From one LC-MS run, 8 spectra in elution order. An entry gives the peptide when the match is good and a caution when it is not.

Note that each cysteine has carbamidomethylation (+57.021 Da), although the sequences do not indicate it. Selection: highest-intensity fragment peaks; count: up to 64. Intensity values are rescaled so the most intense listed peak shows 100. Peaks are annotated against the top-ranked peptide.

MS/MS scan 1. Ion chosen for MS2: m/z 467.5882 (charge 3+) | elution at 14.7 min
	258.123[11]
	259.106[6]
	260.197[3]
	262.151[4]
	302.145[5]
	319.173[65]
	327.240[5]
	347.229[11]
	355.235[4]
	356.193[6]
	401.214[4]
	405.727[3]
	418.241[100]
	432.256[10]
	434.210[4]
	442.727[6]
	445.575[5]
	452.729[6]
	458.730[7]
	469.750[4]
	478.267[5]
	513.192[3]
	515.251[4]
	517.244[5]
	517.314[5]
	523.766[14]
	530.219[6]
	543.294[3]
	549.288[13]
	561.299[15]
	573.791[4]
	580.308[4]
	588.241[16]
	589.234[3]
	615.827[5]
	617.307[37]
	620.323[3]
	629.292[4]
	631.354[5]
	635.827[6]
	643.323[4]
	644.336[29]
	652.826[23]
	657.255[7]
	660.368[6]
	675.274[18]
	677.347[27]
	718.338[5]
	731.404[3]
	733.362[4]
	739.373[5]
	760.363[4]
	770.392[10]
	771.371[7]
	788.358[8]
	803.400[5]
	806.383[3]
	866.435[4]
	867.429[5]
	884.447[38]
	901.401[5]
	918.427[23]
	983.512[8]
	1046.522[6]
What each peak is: 262.15 is y2 +SR; 319.17 is y3 +G; 418.24 is y4 +V; 517.31 is y5 +V; 631.35 is y6 +N; 803.40 is y8 +GD; 918.43 is y9 +N[Deamidated]; 1046.52 is y10 +K; 523.77 is y10++; 580.31 is y11++ +I; 615.83 is y12++ +A; 644.34 is y13++ +G; 355.24 is b4; 884.45 is b9; 442.73 is b9++; 983.51 is b10 +V; 302.15 is y3-NH3; 401.21 is y4-NH3; 901.40 is y9-NH3; 515.25 is y10-NH3++; 635.83 is y13-NH3++; 866.44 is b9-H2O; 867.43 is b9-NH3; 434.21 is b9-NH3++; 561.30 is b12-H2O++; 327.24 is a4
Possible identities:
  IGAIKN[Deamidated]GDNVVGSR 99%
Mods: deamidation on N6
Elemental formula: C58H101N19O21

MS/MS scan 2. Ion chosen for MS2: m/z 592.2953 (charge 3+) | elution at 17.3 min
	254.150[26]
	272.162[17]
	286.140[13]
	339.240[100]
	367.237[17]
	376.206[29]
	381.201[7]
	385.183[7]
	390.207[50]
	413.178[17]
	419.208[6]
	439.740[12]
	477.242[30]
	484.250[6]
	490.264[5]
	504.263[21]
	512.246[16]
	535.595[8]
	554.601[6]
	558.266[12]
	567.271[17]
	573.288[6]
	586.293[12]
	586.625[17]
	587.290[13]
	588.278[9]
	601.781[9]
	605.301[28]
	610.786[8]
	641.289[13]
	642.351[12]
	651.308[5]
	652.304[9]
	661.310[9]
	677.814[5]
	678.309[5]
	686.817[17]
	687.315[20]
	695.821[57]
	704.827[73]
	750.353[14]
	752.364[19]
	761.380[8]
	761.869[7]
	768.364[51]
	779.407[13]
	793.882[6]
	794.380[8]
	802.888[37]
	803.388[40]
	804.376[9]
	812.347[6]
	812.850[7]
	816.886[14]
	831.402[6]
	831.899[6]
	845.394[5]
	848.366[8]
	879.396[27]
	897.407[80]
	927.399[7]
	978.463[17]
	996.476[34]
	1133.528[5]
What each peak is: none
Possible identities: not identified

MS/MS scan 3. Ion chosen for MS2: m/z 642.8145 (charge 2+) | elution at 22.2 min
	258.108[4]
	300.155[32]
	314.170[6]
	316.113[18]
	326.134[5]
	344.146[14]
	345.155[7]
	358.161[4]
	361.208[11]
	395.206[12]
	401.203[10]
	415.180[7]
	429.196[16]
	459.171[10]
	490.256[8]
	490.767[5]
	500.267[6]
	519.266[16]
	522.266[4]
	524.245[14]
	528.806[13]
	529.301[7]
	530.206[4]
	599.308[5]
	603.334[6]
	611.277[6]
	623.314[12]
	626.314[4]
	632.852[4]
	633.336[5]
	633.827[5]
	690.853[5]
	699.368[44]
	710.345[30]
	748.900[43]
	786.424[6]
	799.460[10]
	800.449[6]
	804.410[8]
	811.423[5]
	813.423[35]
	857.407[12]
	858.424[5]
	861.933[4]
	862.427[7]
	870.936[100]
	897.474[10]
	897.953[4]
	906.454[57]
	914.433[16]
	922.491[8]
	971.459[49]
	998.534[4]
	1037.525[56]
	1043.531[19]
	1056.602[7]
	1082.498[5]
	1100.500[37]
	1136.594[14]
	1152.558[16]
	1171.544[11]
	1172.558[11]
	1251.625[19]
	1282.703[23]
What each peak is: 395.21 is y3 +GYR; 524.25 is y4 +E; 623.31 is y5 +V; 710.35 is y6 +S; 857.41 is y7 +F; 914.43 is y8 +G; 971.46 is y9 +G; 1100.50 is y10 +E; 1171.54 is y11 +A; 314.17 is b3 +LAE; 1082.50 is y10-H2O; 258.11 is int(AEG)
Possible identities:
  LAEGGFSVEGYR 99%
Mods: none
Elemental formula: C57H85N15O19
Specificity: one end was not made by the enzyme

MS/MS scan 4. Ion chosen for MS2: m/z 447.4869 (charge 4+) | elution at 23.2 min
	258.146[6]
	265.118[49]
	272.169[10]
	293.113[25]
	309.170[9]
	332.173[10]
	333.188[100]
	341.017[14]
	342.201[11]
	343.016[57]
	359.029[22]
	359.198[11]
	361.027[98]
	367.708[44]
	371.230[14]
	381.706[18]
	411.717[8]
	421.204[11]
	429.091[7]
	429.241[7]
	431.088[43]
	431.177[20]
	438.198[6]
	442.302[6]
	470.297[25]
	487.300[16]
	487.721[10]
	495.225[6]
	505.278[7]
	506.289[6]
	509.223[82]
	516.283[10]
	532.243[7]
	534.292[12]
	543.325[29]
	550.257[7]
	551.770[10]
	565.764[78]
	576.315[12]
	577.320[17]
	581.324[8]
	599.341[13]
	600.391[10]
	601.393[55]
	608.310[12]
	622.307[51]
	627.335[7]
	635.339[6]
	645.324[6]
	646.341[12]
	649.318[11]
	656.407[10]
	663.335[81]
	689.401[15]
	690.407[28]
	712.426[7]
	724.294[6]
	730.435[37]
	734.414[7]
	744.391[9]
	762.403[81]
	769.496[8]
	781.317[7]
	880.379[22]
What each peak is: 333.19 is y3 +SAR; 543.33 is y5 +PL; 272.17 is y5++; 656.41 is y6 +L; 769.50 is y7 +L; 781.32 is b8; 880.38 is b9 +V; 509.22 is b10++ +H; 565.76 is b11++ +L; 622.31 is b12++ +L; 429.24 is y4-NH3
Possible identities:
  GVDHDGEAVHLLPLSAR picked at isotope +1 90%
Mods: none
Elemental formula: C77H124N24O25

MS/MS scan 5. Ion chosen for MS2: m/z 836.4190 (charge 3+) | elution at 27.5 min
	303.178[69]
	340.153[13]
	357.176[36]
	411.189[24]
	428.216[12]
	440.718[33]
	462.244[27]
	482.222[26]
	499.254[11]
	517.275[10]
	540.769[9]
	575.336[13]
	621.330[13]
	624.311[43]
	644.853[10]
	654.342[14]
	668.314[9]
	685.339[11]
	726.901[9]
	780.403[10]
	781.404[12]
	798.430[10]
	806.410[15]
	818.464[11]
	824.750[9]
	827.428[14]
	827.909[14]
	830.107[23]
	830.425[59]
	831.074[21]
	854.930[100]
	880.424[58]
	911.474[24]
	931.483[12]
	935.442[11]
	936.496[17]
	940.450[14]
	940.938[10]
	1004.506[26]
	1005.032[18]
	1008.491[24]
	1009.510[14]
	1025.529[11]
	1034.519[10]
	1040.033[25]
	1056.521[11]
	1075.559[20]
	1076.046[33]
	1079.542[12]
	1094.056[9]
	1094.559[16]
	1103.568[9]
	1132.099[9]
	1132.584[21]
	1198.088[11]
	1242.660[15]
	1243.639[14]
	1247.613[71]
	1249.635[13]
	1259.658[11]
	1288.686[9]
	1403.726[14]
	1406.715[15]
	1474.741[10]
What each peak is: 303.18 is y2 +QR; 517.28 is y4 +VD; 654.34 is y5 +H; 880.42 is y7 +PE; 440.72 is y7++; 1008.49 is y9 +GA; 1079.54 is y10 +A; 1247.61 is y12 +PA; 624.31 is y12++; 1403.73 is y14 +GV; 1474.74 is y15 +A; 806.41 is y16++ +H; 854.93 is y17++ +P; 911.47 is y18++ +L; 1004.51 is y19++ +W; 1040.03 is y20++ +A; 1075.56 is y21++ +A; 1132.10 is y22++ +L; 357.18 is b3 +QDL; 428.22 is b4 +A; 499.25 is b5 +A; 685.34 is b6 +W; 798.43 is b7 +L; 1103.57 is b10 +PHA; 1259.66 is b12 +GV; 340.15 is b3-NH3; 411.19 is b4-NH3; 482.22 is b5-NH3; 668.31 is b6-NH3; 780.40 is b7-H2O; 621.33 is b12-H2O++; 1094.06 is b22-NH3++; 830.43 is precursor-NH3+++; 781.40 is b7-H2O isotope; 1094.56 is b22-NH3++ isotope
Possible identities:
  QDLAAWLPHAGVPAAGAPEHVDQR picked at isotope +1 90%
Mods: none
Elemental formula: C111H168N34O33

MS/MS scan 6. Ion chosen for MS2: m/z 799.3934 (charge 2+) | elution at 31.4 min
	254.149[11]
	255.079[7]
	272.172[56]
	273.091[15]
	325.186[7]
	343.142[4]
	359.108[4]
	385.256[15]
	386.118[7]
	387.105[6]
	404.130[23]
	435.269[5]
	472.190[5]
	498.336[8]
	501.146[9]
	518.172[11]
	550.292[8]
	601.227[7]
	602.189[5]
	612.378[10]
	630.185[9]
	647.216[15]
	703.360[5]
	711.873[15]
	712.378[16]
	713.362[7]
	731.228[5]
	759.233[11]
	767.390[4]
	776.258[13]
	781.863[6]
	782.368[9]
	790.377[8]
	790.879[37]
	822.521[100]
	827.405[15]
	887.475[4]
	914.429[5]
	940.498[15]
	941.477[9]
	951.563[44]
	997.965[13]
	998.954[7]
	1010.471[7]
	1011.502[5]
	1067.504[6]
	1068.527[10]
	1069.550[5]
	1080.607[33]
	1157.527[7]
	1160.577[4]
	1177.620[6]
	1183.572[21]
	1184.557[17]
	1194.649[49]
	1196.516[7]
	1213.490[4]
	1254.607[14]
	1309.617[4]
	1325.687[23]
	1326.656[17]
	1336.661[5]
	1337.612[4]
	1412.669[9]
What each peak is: 435.27 is y3 +LFR; 550.29 is y4 +D; 713.36 is y5 +Y; 827.41 is y6 +N; 940.50 is y7 +L; 1068.53 is y8 +Q; 1183.57 is y9 +D; 1254.61 is y10 +A; 1412.67 is y12 +SA; 254.15 is b3-H2O; 325.19 is b4-H2O; 790.38 is precursor-NH3++; 790.88 is precursor-NH3++ isotope
Possible identities:
  ALSAADQLNYDLFR picked at isotope +1 70%
  ALSAADQ[Deamidated]LNYDLFR 15%

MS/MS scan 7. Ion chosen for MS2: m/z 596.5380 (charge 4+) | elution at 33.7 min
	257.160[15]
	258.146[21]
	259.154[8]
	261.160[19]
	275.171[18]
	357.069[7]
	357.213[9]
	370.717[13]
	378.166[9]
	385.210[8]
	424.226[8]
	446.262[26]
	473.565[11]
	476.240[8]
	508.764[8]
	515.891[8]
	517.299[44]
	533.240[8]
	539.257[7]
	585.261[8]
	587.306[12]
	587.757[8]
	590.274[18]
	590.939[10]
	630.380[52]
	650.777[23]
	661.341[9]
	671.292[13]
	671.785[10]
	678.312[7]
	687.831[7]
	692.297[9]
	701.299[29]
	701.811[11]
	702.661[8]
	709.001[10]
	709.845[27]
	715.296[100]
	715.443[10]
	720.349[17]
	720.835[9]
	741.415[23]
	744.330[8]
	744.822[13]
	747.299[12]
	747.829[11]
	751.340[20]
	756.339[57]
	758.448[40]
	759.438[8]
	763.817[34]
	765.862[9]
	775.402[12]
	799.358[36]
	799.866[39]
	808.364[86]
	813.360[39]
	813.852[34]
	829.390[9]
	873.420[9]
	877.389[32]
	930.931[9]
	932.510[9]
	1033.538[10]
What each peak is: 446.26 is y4; 517.30 is y5 +A; 259.15 is y5++; 630.38 is y6 +L; 758.45 is y7 +Q; 709.85 is y13++; 873.42 is y16++ +PTE; 930.93 is y17++ +D; 261.16 is b2 +FL; 424.23 is b3 +Y; 357.21 is y3-H2O; 741.42 is y7-NH3; 370.72 is y7-H2O++; 765.86 is y14-NH3++; 378.17 is int(YVD); 385.21 is int(LAAE)
Possible identities:
  FLYVDPTEPAEEPVQLAAEVK, carrying a calcium ion in place of two protons (+37.947 Da) at an undetermined site 40%

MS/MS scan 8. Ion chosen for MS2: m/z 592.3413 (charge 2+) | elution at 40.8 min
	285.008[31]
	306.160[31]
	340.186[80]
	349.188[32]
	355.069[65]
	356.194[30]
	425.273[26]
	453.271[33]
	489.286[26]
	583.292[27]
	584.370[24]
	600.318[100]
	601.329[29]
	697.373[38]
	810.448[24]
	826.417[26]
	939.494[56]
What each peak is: 584.37 is y5; 600.32 is b5; 697.37 is b6 +P; 810.45 is b7 +L; 939.49 is b8 +E; 583.29 is b5-NH3; 340.19 is int(PLE); 356.19 is int(LNQ); 453.27 is int(PLEI)
Possible identities:
  MILNQPLEIL 85%
Mods: none
Elemental formula: C54H94N12O15S
Specificity: one end was not made by the enzyme

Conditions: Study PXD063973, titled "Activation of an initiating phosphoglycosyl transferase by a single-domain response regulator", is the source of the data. Derived from Myxococcus xanthus DK 1622. Sample conditions: strain: DK1622 background; material: cells. The proteins underwent trypsin digestion. Instrument = Orbitrap Exploris 480; fragmentation = HCD.